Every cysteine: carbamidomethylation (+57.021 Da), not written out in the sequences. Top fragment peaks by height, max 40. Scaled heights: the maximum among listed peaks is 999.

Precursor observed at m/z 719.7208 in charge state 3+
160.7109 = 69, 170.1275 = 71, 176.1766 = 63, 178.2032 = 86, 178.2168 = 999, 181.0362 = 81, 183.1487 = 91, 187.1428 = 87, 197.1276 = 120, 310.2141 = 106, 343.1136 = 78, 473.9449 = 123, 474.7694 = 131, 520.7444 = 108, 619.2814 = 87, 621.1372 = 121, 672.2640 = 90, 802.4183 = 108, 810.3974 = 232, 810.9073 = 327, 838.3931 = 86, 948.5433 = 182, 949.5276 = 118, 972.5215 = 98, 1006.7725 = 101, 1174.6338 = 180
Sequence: LTLPIPSTCPEPFAK[GG]LMK (tentative); or LTLPIPSTCPEPFAKLMK[GG] (doubtful)
These differ only in where the modification sits.
Neutral mass: 2156.141 Da
Fragment annotation (best match):
948.5433: y7
474.7694: y7(2+)
1174.6338: y9
810.3974: y13(2+)
197.1276: b2-H2O
310.2141: b3-H2O
187.1428: a2
672.2640: int PSTCPE

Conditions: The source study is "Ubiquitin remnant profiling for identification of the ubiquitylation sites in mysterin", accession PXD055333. The sample was obtained from Homo sapiens. Recorded for this sample: strain: HEK293T; material: cells; genotype: mysterin wild type overexpression; extract: K-ε-GG ubiquitin remnant peptide enrichment. Cleavage enzyme: trypsin. The fragmentation method was HCD, and the measurements were made on Orbitrap Fusion Lumos.